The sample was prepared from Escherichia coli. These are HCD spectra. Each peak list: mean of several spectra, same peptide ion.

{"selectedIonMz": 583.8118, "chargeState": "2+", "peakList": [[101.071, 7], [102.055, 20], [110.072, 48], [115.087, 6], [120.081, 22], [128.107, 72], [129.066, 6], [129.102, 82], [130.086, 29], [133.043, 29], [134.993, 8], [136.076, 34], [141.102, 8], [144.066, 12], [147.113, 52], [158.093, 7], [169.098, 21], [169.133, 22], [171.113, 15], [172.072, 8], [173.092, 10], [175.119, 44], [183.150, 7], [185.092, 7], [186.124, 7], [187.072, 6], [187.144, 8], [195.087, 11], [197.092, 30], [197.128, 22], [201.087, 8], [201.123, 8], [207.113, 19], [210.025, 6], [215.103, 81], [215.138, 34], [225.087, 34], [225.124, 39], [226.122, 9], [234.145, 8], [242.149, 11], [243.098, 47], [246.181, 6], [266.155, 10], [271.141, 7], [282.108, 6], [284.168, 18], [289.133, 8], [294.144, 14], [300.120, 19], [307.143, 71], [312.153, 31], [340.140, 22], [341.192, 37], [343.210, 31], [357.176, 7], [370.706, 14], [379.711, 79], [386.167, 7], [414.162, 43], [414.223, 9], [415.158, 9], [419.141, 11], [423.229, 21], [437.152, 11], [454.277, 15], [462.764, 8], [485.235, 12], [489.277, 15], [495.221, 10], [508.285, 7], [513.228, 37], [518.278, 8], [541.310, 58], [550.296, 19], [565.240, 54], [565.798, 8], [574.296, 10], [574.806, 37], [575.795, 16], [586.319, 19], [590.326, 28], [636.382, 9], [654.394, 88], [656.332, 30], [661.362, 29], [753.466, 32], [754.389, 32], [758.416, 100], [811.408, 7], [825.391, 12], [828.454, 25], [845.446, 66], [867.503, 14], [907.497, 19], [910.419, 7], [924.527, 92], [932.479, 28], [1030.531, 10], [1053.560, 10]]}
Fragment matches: 147.113 -> y(1), 284.168 -> y(2), 341.192 -> y(3), 454.277 -> y(4), 541.310 -> y(5), 654.394 -> y(6), 753.466 -> y(7), 867.503 -> y(8), 924.527 -> y(9), 462.764 -> y(9)^2, 1053.560 -> y(10), 243.098 -> b(2), 300.120 -> b(3), 414.162 -> b(4), 513.228 -> b(5), 129.102 -> y(1)-H2O, 130.086 -> y(1)-NH3, 636.382 -> y(6)-H2O, 907.497 -> y(9)-NH3, 518.278 -> y(10)-H2O^2, 225.087 -> b(2)-H2O, 282.108 -> b(3)-H2O, 495.221 -> b(5)-H2O, 215.103 -> a(2), 386.167 -> a(4), 485.235 -> a(5), 574.806 -> precursor-H2O^2, 271.141 -> GNV internal, 102.055 -> imm(E), 110.072 -> imm(H), 415.158 -> b(4) isotope
Putative peptide: (ac)-AEGNVLSIGHK
Probability: 0.99
Runners-up: none in contention
Elemental formula: C50H83N15O17
Theoretical neutral mass: 1165.6091 Da
Intensity explained: 41%
Stretches of unproven order: none